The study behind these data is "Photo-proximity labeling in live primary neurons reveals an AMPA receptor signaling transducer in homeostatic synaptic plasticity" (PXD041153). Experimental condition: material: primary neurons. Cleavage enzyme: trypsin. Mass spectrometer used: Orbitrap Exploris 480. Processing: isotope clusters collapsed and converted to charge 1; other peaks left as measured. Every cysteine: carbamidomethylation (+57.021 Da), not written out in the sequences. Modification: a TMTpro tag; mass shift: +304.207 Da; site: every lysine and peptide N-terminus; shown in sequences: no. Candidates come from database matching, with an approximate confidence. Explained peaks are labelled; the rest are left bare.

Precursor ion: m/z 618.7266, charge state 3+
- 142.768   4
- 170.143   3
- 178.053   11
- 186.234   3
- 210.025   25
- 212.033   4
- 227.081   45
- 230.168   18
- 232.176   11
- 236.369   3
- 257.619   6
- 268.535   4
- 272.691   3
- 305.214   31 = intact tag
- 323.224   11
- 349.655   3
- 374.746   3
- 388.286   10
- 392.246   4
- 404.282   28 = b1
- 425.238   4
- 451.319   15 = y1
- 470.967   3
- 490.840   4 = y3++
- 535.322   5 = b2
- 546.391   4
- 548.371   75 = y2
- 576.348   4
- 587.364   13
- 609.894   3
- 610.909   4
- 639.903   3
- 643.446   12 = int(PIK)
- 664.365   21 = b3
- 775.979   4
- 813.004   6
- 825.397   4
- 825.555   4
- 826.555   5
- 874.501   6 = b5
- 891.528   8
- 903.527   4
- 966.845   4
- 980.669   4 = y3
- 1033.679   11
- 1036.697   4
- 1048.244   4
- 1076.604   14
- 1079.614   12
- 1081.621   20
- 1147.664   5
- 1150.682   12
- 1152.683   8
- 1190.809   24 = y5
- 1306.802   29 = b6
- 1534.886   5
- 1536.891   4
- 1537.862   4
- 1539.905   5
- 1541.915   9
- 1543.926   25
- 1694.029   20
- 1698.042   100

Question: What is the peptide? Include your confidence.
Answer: {"VMEPIKPK": "99%"}